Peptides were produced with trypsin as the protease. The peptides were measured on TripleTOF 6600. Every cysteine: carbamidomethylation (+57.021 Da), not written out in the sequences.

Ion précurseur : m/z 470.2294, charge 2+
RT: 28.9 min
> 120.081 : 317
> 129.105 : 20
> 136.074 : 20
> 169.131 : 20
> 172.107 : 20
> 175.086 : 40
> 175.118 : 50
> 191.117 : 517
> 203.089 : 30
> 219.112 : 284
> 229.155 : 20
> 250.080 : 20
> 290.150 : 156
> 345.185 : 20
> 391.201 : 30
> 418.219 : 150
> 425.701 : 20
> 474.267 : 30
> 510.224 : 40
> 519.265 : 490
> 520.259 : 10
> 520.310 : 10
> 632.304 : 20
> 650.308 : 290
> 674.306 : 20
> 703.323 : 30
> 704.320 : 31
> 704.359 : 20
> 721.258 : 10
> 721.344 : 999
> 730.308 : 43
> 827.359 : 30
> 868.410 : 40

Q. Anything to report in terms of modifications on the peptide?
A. The answer is no.

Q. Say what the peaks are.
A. y_6 = 721.344 | a_2 = 191.117 | y_4 = 519.265 | imm F = 120.081 | y_5 = 650.308 | b_2 = 219.112 | b_3 = 290.150 | y_3 = 418.219 | y_1 = 175.118 | y_7 = 868.410 | y_6-NH3 = 704.320 | y_7-H2O^2+ = 425.701

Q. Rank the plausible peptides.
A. AFAMTGWR
Conf.: 99%
Not ruled out: n/a

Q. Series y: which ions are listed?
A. y1, y3, y4, y5, y6 and y7.

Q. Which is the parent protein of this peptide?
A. Bifunctional aspartate aminotransferase and glutamate/aspartate-prephenate aminotransferase (LOC101498423, A0A1S2YG77), residues 314 to 321.

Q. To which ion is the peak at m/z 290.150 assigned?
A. m/z 290.150 is b_3: the first 3 residues (AFA), charge 1+.